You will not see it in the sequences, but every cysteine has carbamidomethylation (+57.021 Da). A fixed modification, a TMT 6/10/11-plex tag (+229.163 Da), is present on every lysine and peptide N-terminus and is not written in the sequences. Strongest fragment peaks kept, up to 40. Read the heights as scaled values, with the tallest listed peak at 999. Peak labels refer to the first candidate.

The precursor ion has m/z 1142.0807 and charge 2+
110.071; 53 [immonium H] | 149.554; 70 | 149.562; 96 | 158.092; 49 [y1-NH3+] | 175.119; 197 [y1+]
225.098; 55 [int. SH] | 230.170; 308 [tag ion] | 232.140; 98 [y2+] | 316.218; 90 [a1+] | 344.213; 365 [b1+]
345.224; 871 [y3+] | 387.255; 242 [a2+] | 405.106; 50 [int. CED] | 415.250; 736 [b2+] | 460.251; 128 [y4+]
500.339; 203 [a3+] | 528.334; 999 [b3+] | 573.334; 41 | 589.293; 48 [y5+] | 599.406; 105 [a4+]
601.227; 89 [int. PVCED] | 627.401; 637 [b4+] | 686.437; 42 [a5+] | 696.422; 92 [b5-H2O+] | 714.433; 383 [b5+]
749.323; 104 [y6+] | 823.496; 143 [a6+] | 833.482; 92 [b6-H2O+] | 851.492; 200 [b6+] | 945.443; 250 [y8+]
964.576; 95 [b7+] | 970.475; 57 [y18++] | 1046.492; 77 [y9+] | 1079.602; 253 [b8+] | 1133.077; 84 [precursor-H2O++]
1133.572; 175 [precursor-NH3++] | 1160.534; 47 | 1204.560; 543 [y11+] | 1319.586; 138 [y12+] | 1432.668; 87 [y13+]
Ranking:
1. NALVSHLDGTTPVCEDIGR (confidence 0.99)
Formula: C93[13C]4H160N27[15N]O33S; Monoisotopic mass: 2282.1528 Da; Error: -2.6 ppm; Matched intensity: 97%; Bonds covered: 16 of 18; Protein: Cytochrome b-c1 complex subunit 1, mitochondrial (UQCRC1, A0A4X1T0P2); Organism: Sus scrofa; Observed mass: 2282.147 Da; Stretches of unproven order: G9-T10, P12-V13

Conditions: Sample source (organism): Sus scrofa domesticus. Sample conditions: strain: Large White; material: myocardial tissue. Protease for the digest: trypsin. Note that the data were acquired on Orbitrap Fusion with HCD fragmentation.